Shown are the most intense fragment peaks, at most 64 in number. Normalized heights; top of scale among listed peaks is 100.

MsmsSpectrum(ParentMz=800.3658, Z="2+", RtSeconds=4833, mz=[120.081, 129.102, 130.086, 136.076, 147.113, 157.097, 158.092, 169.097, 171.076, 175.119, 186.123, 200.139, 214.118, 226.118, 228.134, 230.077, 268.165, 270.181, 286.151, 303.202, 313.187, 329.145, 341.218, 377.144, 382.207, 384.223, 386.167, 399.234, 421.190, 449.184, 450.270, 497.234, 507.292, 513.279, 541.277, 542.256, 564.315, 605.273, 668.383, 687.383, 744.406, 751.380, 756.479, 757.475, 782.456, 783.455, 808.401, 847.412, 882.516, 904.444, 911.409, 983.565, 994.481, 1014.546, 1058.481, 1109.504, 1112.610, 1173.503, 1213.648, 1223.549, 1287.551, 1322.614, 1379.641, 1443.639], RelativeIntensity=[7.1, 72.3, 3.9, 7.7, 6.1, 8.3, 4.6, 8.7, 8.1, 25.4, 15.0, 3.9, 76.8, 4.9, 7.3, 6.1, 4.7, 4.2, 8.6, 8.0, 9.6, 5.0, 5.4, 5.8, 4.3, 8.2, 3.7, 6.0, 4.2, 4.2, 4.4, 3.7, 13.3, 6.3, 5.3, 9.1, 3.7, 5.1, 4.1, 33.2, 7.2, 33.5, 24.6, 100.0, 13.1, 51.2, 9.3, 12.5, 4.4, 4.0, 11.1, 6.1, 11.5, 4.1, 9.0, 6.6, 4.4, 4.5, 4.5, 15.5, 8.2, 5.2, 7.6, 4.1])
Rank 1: [Carbamidomethyl]-VGVNDFC[Carbamidomethyl]PM[Oxidation]GFGVK (toss-up, 60%); or [Carbamidomethyl]-VGVNDFC[Carbamidomethyl]P[Oxidation]MGFGVK (long shot, 25%)
From protein: Biglycan (BGN, P21810) | Protein positions: 315-328 | Taxon: Homo sapiens
Assigned peaks (top candidate): Imm-F 120.081; a1+ 129.102; y1-NH3+ 130.086; y1+ 147.113; b1+ 157.097; a2+ 186.123; b2+ 214.118; y3+ 303.202; b3+ 313.187; VND internal 329.145; NDF internal 377.144; GVND internal 386.167; PM[Oxidation]GF internal 449.184; y4+ 450.270; y5+ 507.292; b5+ 542.256; PM[Oxidation]GFGV internal 605.273; y7-CH4SO+ 687.383; y7+ 751.380; y8-CH4SO+ 847.412; y8+ 911.409; y9-CH4SO+ 994.481; y9+ 1058.481; y10-CH4SO+ 1109.504; y10+ 1173.503; y11-CH4SO+ 1223.549; y11+ 1287.551; y12-CH4SO+ 1322.614; y13-CH4SO+ 1379.641; y13+ 1443.639

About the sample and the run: Sample organism: Homo sapiens. The sample: material: annulus fibrosus; treatment: ex vivo explant culture with heavy arginine and lysine in hypoxia (1% oxygen); time: 7 days; medium: arginine- and lysine-free alpha-MEM with 10% dialysed FBS, Arg6 and Lys4. Digestion protease: trypsin. The peptide ions were fragmented by HCD; the mass spectrometer was Orbitrap Fusion Lumos.